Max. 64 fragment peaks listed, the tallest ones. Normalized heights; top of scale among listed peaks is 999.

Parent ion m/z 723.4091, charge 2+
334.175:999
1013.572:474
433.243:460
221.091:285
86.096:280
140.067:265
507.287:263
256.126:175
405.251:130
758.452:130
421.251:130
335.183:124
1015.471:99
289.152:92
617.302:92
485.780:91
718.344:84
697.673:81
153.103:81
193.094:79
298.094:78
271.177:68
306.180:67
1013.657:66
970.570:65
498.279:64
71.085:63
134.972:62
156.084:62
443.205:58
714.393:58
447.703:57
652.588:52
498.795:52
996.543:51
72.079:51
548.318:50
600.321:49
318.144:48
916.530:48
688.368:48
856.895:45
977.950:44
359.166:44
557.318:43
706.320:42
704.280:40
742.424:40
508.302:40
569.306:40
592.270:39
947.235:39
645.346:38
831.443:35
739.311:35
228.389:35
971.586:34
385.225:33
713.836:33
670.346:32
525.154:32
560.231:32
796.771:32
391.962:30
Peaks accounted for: 334.175: b3, 1013.572: y9, 433.243: b4, 221.091: b2, 86.096: immonium L/I, 507.287: y9²⁺, 405.251: a4, 758.452: y6, 421.251: y7-H2O²⁺, 193.094: a2, 306.180: a3, 498.279: y9-H2O²⁺, 714.393: prec-H2O²⁺, 996.543: y9-NH3, 72.079: immonium V, 548.318: y10-NH3²⁺, 916.530: y8, 688.368: b7, 569.306: b6-H2O, 670.346: b7-H2O
Proposed peptide: GYLVPGTPTLTK[+43.0058]R
Match probability: 40%
Other possibilities: other [60%]
Measured neutral mass: 1444.804 Da

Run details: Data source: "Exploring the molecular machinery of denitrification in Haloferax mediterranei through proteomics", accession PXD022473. Source organism: Haloferax mediterranei ATCC 33500. Sample details: strain: R-4 (ATCC 33500); material: membrane fraction (detergent micelles); genotype: wild type; treatment: anaerobic with 50 mM nitrate (denitrifying); time: 6 days anaerobic incubation; medium: 20% salt water with 0.5% yeast extract; extract: Triton X-100 solubilised membrane proteins; method: reversed-phase peptide LC, positive ESI QTOF, Auto MS/MS. Cleavage enzyme: trypsin. Fragmentation used: CID.